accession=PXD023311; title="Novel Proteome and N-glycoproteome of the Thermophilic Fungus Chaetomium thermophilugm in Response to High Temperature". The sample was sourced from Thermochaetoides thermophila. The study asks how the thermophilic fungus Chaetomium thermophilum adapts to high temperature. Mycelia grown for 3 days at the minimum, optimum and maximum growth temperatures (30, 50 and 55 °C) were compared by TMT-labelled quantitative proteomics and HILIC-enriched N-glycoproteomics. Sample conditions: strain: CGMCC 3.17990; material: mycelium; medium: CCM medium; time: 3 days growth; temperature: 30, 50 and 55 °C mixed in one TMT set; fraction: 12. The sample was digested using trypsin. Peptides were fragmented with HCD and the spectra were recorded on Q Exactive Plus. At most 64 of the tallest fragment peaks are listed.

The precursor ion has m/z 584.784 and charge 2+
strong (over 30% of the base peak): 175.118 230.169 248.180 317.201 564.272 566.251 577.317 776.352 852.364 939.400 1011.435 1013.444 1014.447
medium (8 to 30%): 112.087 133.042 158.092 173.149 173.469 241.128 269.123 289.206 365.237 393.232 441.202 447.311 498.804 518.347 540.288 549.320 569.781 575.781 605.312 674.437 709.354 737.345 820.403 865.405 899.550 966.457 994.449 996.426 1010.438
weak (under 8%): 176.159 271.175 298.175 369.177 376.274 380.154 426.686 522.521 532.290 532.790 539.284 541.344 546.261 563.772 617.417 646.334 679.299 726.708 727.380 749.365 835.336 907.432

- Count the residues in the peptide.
  7 residues long.

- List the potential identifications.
  [+229.1629]-SPYC[+57.0215]QER
Match probability: 95%
Runners-up: none

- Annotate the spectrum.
    175.118 y1 +R
  852.364 y6
  426.686 y6(2+)
  317.201 b1 +[+229.1629]-S
  577.317 b3 +PY
  737.345 b4 +C[+57.0215]
  865.405 b5 +Q
  994.449 b6 +E
  158.092 y1-NH3
  835.336 y6-NH3
  289.206 a1
  549.320 a3
  709.354 a4
  966.457 a6
  575.781 precursor-H2O(2+)
  112.087 imm. R-NH3
  133.042 imm. C(cam)
  230.169 whole tag

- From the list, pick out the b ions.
  b1, b3, b4, b5 and b6.